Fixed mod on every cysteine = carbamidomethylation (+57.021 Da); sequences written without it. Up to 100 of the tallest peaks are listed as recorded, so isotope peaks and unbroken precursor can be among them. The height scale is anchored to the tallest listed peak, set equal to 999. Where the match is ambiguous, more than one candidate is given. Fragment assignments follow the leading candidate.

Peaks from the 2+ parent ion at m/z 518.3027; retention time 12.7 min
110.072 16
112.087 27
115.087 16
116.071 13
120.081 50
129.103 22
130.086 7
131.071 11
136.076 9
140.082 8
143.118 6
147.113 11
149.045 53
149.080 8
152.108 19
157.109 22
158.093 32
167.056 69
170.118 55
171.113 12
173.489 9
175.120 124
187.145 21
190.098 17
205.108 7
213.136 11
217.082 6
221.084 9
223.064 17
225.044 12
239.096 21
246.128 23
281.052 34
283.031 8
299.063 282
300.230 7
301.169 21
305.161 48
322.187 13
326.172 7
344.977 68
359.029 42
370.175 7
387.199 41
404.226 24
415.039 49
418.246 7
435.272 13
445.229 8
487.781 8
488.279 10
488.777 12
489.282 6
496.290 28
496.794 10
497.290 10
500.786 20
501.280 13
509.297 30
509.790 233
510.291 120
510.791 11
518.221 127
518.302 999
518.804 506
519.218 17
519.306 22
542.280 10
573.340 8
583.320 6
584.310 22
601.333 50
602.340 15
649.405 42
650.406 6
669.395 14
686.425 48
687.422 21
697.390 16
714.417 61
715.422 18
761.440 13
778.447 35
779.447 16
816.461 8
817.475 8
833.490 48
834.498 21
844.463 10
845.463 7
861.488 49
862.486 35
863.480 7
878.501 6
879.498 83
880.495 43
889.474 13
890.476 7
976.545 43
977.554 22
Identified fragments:
immonium R-17 112.087
immonium F 120.081
y1-18 157.109
y1-17 158.093
y1 175.120
b4^2 301.169
y2-17 305.161
y2 322.187
b3-17 370.175
b3 387.199
y3-17 418.246
y3 435.272
TEK[hydroxyisobutyryl] internal 445.229
precursor-18^2 509.297
precursor-17^2 509.790
precursor-17^2 13C 510.291
precursor-17^2 13C2 510.791
precursor^2 518.302
precursor^2 13C 518.804
precursor^2 13C2 519.306
a4 573.340
b4-18 583.320
b4-17 584.310
b4 601.333
b4 13C 602.340
y4 649.405
y4 13C 650.406
a5 686.425
a5 13C 687.422
b5-17 697.390
b5 714.417
b5 13C 715.422
y5 778.447
y5 13C 779.447
a6 833.490
a6 13C 834.498
b6-17 844.463
b6-17 13C 845.463
b6 861.488
b6 13C 862.486
y6 879.498
y6 13C 880.495
Candidate sequences:
1) RTEK[hydroxyisobutyryl]IFR (90%)
Elemental formula: C46H78N14O13; Precursor mass error: +3.4 ppm; Backbone bonds with an ion: 6 of 6; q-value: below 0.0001; Order not shown by the fragments: none

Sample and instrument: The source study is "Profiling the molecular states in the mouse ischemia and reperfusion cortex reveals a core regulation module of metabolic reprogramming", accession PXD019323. The analysed material came from Mus musculus. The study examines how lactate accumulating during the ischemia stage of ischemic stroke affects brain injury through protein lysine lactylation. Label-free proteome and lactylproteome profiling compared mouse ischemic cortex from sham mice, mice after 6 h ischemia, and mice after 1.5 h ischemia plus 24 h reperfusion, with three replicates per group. Enzyme: trypsin. Spectra from Q Exactive Plus, fragmentation method HCD.